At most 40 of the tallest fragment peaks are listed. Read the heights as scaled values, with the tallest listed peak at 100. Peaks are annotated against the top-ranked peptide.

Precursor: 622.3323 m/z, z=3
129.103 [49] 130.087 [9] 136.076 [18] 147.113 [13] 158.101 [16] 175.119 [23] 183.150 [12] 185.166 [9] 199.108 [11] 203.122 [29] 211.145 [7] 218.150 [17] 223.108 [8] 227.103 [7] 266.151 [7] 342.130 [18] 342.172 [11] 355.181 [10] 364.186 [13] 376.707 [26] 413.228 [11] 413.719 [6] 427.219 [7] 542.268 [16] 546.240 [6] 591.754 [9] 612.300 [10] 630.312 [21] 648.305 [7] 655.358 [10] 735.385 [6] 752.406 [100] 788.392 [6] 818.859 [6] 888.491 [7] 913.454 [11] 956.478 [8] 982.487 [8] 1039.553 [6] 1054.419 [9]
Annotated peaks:
y1 175.119
y3 413.228
y4 542.268
y5 655.358
y6 752.406
y6++ 376.707
y9 1039.553
b6 630.312
b7++ 364.186
b8++ 413.719
y6-NH3 735.385
b6-H2O 612.300
b7-H2O++ 355.181
b10-H2O 982.487
int(IP-CO) 183.150
int(TP) 199.108
int(IP) 211.145
int(EVTP) 427.219
Proposed peptides:
#1 DGKEVTPVSSIPIETHR | 99%
Elemental formula: C80H133N23O28 | Monoisotopic mass: 1863.9690 Da | Mass error: +3.2 ppm | Backbone bonds with an ion: 8 of 16 | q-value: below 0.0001 | Order not shown by the fragments: D1-T6, S9-I11, T15-H16

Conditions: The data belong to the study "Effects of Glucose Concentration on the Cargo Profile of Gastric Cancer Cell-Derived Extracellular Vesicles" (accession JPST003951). This one is from Mus musculus. EVs isolated from conditioned media of GAN-KP cells; proteins analysed by LC-MS/MS on a Q Exactive and searched against SwissProt Mus musculus. Conditions of this sample: strain: GAN-KP gastric cancer cells; material: extracellular vesicles from conditioned medium. Digestion was done with trypsin. MS used: Q Exactive.